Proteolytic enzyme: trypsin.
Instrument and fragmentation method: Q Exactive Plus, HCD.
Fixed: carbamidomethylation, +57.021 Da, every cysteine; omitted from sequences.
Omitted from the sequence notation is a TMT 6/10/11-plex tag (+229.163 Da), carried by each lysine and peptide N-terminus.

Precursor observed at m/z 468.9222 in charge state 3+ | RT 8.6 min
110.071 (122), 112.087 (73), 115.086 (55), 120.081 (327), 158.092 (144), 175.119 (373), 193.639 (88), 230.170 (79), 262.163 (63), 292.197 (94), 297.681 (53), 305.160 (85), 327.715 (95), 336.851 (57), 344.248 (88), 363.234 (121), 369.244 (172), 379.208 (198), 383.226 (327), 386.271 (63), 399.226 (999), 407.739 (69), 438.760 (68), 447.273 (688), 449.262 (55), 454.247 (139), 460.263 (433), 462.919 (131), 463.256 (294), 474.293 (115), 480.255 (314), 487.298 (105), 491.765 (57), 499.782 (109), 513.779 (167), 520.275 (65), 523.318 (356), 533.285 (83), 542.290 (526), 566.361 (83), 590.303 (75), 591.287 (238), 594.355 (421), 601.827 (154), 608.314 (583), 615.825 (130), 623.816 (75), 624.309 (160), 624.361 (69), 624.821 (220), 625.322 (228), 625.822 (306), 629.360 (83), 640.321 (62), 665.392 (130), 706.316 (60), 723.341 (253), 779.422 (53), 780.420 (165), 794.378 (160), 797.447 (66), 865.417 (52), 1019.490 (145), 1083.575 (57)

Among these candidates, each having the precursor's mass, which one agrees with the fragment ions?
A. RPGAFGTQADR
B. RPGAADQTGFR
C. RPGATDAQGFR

Which one? B, RPGAADQTGFR. Compare the matched b and y ions: 7 for A, 17 for B and 11 for C.

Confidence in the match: 99%
Matched peaks:
y1	175.12
y3	379.21
y4	480.26
y5	608.31
y6	723.34
y7	794.38
y8	865.42
y10	1019.49
b1	386.27
b1 2+	193.64
b6	797.45
b6 2+	399.23
b7 2+	463.26
b8 2+	513.78
b9	1083.58
b9 2+	542.29
b10 2+	615.83
y1-NH3	158.09
y2-NH3	305.16
y5-H2O	590.30
y5-NH3	591.29
y6-NH3	706.32
b3-NH3	523.32
b3-NH3 2+	262.16
b4-NH3	594.36
b4-NH3 2+	297.68
b5-NH3	665.39
b6-NH3	780.42
b7-H2O 2+	454.25
b9-H2O 2+	533.29
prec-H2O 3+	462.92
imm. R-NH3	112.09
imm. F	120.08
whole tag	230.17